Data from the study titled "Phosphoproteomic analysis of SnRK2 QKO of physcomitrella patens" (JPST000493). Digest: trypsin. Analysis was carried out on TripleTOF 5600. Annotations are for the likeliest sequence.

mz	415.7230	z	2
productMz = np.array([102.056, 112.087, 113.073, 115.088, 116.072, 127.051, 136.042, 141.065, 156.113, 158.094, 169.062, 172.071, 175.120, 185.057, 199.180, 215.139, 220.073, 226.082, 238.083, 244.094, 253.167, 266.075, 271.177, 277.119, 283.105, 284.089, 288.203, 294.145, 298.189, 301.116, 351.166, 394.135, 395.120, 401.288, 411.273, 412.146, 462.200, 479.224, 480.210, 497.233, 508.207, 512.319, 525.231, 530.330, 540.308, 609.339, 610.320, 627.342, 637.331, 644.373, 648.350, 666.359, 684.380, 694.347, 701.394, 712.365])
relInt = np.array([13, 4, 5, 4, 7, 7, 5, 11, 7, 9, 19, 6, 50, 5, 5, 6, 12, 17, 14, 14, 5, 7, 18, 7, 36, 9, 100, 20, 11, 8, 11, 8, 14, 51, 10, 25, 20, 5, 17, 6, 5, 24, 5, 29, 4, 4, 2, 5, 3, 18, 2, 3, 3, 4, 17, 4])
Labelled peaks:
175.120 → y1 +R
288.203 → y2 +I
401.288 → y3 +I
530.330 → y4 +E
644.373 → y5 +N
701.394 → y6 +G
301.116 → b3 +EGN
158.094 → y1-NH3
271.177 → y2-NH3
512.319 → y4-H2O
627.342 → y5-NH3
169.062 → b2-H2O
283.105 → b3-H2O
284.089 → b3-NH3
412.146 → b4-H2O
525.231 → b5-H2O
102.056 → a1
172.071 → internal GN
226.082 → internal NE-H2O
244.094 → internal NE
112.087 → imm(R-NH3)
Likeliest peptide: EGNEIIR
Confidence in the match: 85%
Error: +2.5 ppm | Backbone bonds with an ion: 6 of 6 | Stretches of unproven order: none